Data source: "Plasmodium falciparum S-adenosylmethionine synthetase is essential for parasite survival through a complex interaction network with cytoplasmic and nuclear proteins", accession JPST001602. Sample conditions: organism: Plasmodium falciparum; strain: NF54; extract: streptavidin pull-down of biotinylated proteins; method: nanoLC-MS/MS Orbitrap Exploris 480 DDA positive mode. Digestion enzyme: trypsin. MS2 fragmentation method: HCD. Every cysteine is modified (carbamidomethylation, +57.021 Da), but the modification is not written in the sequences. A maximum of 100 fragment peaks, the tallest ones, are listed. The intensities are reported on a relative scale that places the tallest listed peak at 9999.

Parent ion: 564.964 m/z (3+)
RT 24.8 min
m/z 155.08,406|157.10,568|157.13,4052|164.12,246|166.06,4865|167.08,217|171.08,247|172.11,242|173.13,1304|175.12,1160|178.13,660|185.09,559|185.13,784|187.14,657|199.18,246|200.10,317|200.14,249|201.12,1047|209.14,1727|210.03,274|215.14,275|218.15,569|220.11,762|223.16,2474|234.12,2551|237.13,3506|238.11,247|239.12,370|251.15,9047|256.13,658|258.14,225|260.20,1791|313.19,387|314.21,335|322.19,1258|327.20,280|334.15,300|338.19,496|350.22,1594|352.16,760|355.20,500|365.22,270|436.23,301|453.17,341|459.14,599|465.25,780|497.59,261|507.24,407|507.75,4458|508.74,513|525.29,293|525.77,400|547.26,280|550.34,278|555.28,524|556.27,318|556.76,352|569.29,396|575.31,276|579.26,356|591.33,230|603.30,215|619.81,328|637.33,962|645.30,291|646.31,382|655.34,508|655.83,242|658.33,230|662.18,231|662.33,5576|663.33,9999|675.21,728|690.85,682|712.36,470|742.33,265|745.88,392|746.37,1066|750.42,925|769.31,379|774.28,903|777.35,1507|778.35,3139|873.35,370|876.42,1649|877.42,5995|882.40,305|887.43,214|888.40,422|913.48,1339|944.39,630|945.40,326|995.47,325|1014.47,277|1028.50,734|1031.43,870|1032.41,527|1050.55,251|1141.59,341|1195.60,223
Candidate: AIQAATSHYLGTNFAK
Estimated confidence: 90%
Mods: none; Matched intensity: 14%; Bond coverage: 11 of 15; Residues the ladder does not order: A1-I2, G11-N13, A15-K16
Annotated peaks:
- a2, 157.13
- y8, 913.48
- y14-NH3 2+, 746.37
- y2-NH3, 201.12
- y6, 637.33
- y7, 750.42
- b2, 185.13
- y13 2+, 690.85
- y2, 218.15
- y12 2+, 655.34
- y9 2+, 525.77
- y10 2+, 569.29
- y14-H2O 2+, 745.88
- b3, 313.19
- y11 2+, 619.81
- y3, 365.22
- y9, 1050.55
- y2-H2O, 200.14
- b13-H2O 2+, 655.83
Another precursor seems to contribute: LHVDPENFR, charge 2, m/z 563.79; its peaks: y1 175.12, b2 251.15, y2 322.19, b3 350.22, y3 436.23, b4 465.25, y5 662.33, y6 777.35, y7 876.42